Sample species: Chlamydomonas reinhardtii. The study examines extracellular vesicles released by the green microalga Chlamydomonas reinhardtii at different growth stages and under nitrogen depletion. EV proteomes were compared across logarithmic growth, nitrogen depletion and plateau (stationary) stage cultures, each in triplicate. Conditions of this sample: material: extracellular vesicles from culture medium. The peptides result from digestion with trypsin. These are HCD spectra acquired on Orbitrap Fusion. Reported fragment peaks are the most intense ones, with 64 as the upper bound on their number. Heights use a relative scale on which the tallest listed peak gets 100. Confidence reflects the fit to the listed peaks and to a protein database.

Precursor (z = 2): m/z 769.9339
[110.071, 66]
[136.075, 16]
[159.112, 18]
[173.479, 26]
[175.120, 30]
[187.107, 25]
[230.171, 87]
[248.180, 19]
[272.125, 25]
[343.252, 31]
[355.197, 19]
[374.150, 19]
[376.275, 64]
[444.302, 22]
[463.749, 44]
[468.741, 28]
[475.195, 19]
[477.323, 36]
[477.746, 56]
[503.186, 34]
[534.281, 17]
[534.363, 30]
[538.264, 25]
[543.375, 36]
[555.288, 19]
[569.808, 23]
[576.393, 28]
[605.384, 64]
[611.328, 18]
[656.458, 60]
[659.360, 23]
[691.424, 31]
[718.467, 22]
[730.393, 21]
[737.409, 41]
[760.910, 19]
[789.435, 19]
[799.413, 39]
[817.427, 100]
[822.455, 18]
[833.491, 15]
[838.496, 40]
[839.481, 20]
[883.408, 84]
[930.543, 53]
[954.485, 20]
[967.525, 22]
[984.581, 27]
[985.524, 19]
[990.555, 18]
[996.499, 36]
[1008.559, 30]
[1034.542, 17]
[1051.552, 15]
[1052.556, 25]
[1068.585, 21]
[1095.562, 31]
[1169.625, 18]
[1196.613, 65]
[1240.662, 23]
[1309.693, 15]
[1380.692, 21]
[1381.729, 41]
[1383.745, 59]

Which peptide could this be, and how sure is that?
* [TMT6plex]-LTVLPAC[Carbamidomethyl]PPGER (confidence 99%)

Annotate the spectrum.
ion	m/z
y1	175.12
whole tag	230.17
b1	343.25
b2	444.30
y5-NH3	538.26
b3	543.38
y5	555.29
b4	656.46
y8	883.41
b7	984.58
y9	996.50
y10	1095.56
y11	1196.61

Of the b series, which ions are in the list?
b1, b2, b3, b4 and b7.

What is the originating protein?
Polycystin cation channel PKD1/PKD2 domain-containing protein (CHLRE_13g569550v5, A0A2K3CZJ6), residues 1807 to 1818.

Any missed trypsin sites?
Missed cleavages: none.